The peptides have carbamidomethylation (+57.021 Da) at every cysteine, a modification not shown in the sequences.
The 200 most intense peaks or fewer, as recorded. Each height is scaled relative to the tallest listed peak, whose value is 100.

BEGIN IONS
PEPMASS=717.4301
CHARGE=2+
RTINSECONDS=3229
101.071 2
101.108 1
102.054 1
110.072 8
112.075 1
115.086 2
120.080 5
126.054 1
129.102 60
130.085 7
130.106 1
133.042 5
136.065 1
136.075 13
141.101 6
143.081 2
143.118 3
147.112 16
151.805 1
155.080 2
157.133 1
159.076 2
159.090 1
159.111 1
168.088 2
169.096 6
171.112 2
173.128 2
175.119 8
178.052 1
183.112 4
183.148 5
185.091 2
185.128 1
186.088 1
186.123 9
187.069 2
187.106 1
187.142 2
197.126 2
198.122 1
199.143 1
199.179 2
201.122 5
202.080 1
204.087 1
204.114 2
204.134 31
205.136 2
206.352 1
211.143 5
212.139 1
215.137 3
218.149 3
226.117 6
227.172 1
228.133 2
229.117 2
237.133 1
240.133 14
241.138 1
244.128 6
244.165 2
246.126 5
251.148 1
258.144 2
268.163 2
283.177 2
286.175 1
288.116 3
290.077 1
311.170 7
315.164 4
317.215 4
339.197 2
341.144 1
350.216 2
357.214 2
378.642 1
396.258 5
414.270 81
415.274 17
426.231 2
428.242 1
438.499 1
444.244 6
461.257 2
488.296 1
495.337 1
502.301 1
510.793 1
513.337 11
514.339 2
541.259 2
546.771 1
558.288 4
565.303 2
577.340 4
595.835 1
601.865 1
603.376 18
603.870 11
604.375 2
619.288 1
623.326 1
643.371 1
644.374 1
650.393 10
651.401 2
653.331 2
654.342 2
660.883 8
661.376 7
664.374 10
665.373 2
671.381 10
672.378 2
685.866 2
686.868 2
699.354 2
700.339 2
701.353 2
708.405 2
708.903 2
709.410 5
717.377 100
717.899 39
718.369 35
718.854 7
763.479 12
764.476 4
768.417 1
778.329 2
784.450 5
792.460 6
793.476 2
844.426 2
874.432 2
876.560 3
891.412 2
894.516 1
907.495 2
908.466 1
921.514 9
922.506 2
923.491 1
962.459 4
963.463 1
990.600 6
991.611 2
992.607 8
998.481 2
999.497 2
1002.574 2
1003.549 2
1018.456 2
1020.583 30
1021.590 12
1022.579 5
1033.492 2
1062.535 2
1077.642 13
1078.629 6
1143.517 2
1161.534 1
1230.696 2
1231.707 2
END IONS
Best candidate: LDKSNIIHVPIGK (99%)
Molecular formula: C65H112N18O18
Theoretical neutral mass: 1432.8402 Da
Error: +3.8 ppm
Share of listed intensity explained: 51%
Bonds covered: 12 of 12
Observed mass: 1432.846 Da
Residues whose order the peaks leave open: none
Annotated peaks: {"101.108": "immonium K", "110.072": "immonium H", "129.102": "y1-H2O", "130.085": "y1-NH3", "130.106": "y1-H2O isotope", "143.118": "internal IG-CO", "147.112": "y1", "171.112": "internal IG", "183.148": "internal PI-CO", "186.123": "y2-H2O", "187.106": "y2-NH3", "197.126": "internal VP", "201.122": "a2", "202.080": "internal SN", "204.134": "y2", "205.136": "y2 isotope", "211.143": "internal PI", "228.133": "internal NI", "229.117": "b2", "237.133": "internal HV", "244.128": "internal DK", "251.148": "internal IH", "268.163": "internal PIG", "315.164": "internal SNI", "317.215": "y3", "339.197": "b3-H2O", "350.216": "internal IHV", "357.214": "b3", "396.258": "y4-H2O", "414.270": "y4", "415.274": "y4 isotope", "426.231": "b4-H2O", "444.244": "b4", "461.257": "b8++", "510.793": "b9++", "513.337": "y5", "514.339": "y5 isotope", "541.259": "b5-NH3", "558.288": "b5", "603.376": "y11++", "643.371": "a6", "650.393": "y6", "651.401": "y6 isotope", "654.342": "b6-NH3", "660.883": "y12++", "671.381": "b6", "672.378": "b6 isotope", "708.903": "prec-NH3++", "763.479": "y7", "764.476": "y7 isotope", "784.450": "b7", "876.560": "y8", "921.514": "b8", "990.600": "y9", "991.611": "y9 isotope", "1002.574": "b9-H2O", "1003.549": "b9-NH3", "1020.583": "b9", "1021.590": "b9 isotope", "1077.642": "y10", "1230.696": "b11", "1231.707": "b11 isotope"}

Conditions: The peptides come from proteins digested with trypsin.